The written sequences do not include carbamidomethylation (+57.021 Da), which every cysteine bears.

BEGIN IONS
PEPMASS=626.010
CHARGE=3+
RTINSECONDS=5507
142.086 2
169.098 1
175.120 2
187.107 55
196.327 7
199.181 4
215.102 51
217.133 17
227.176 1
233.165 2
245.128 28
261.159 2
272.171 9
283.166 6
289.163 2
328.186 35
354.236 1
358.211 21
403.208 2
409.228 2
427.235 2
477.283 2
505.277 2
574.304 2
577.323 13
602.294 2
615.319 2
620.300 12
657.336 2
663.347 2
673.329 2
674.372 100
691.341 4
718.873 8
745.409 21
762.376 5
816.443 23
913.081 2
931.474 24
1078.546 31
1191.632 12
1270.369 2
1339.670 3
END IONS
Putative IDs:
#1 DVLLPFLFDAAPPAHPR | very strong, 99%
Mods: none
Chemical formula: C90H134N22O22
Monoisotopic mass: 1875.0043 Da
Explained intensity: 88%
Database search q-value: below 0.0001
Species: Sordaria macrospora
Observed mass: 1875.008 Da
Residues the ladder does not order: D1-V2, L4-F6, P13-A14
Annotated peaks: 674.372 y6, 187.107 a2, 215.102 b2, 328.186 b3, 1078.546 y10, 245.128 int PF, 931.474 y9, 816.443 y8, 358.211 int LPF, 745.409 y7, 217.133 int PF-28, 577.323 y5, 1191.632 y11, 272.171 y2, 691.341 int PFLFDA, 199.181 int LL-28, 505.277 int PFLF, 233.165 int FL-28, 261.159 int FL, 175.120 y1, 403.208 int PPAH, 657.336 y6-17, 409.228 y3, 289.163 y5^2, 169.098 int AP, 227.176 int LL

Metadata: Sample origin: Sordaria macrospora. Experimental condition: strain: R19027 (wild type); genotype: wild type; genome: PRJNA391581; material: mycelium; time: 7 days; medium: BMM liquid medium; method: trypsin digestion, pH 8. Digestion of the proteins employed trypsin.